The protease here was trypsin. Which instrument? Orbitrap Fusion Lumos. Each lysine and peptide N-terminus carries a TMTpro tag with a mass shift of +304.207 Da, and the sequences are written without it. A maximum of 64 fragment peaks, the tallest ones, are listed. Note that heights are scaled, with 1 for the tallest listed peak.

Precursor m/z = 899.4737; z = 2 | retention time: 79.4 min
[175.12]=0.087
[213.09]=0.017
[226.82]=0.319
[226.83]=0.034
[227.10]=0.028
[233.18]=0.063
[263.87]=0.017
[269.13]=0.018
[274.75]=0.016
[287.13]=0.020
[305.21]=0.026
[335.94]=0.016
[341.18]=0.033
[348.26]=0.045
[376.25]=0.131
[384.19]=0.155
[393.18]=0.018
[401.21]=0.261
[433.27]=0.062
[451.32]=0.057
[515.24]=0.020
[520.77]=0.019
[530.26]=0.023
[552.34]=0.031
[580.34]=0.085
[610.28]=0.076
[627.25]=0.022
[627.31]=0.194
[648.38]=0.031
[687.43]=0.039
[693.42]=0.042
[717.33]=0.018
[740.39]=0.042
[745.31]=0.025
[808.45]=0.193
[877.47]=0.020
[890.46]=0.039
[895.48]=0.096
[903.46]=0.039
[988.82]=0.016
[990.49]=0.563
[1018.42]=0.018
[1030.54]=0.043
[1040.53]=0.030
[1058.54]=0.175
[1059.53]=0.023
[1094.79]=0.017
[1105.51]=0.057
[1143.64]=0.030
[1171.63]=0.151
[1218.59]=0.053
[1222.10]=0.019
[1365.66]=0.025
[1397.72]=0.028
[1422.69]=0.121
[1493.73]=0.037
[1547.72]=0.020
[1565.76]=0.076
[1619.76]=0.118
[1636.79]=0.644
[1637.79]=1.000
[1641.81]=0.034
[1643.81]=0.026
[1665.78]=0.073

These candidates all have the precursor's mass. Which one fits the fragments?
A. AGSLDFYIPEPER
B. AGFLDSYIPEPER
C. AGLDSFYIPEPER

B fits best.

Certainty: 0.99
What each peak is: 175.12 y1, 227.10 internal PE, 287.13 y2-NH3, 305.21 cleaved tag, 348.26 a1, 376.25 b1, 384.19 y3-NH3, 401.21 y3, 433.27 b2, 530.26 y4, 552.34 a3, 580.34 b3, 610.28 y5-NH3, 627.31 y5, 693.42 b4, 740.39 y6, 808.45 b5, 877.47 b6-H2O, 890.46 precursor-H2O^2, 895.48 b6, 903.46 y7, 990.49 y8, 1030.54 a7, 1040.53 b7-H2O, 1058.54 b7, 1105.51 y9, 1143.64 a8, 1171.63 b8, 1218.59 y10, 1365.66 y11, 1397.72 b10, 1422.69 y12